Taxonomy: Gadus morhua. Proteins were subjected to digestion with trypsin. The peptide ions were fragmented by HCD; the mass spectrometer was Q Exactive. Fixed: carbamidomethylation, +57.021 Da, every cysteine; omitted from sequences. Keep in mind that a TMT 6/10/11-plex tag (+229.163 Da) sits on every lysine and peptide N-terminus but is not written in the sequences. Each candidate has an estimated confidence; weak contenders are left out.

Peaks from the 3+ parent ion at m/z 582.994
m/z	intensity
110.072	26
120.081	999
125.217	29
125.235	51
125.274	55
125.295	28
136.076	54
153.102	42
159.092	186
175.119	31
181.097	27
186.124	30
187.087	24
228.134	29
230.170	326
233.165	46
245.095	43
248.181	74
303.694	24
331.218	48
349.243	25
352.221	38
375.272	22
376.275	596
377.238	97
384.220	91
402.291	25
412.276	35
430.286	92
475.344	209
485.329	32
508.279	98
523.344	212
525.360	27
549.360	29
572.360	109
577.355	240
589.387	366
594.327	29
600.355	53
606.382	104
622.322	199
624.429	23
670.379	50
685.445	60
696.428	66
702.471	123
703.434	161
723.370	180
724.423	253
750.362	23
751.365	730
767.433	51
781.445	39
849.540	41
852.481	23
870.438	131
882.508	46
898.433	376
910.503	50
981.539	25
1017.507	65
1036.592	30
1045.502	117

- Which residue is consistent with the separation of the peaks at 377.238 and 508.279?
  The difference is 131.041, which corresponds to methionine (M), residue mass 131.040.

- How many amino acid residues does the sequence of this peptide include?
  Its length is 10 residues.

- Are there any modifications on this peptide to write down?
  No, none.

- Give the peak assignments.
  376.275,y1 +K
475.344,y2 +V
589.387,y3 +N
702.471,y4 +L
849.540,y5 +F
377.238,b1 +F
508.279,b2 +M
622.322,b3 +N
751.365,b4 +E
898.433,b5 +F
1045.502,b6 +F
572.360,y3-NH3
685.445,y4-NH3
349.243,a1
594.327,a3
723.370,a4
870.438,a5
1017.507,a6
228.134,internal LN
120.081,imm(F)
230.170,whole tag

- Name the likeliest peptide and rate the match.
  1. FMNEFFLNVK (99%)

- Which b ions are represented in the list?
  b1, b2, b3, b4, b5 and b6.

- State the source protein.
  Cysteine--tRNA ligase, cytoplasmic (cars1, A0A8C5CYP7), residues 530 to 539.

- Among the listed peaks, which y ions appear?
  y1, y2, y3, y4 and y5.

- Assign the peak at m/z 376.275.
  Identity of m/z 376.275: y1 - the last residue (K), charge 1+.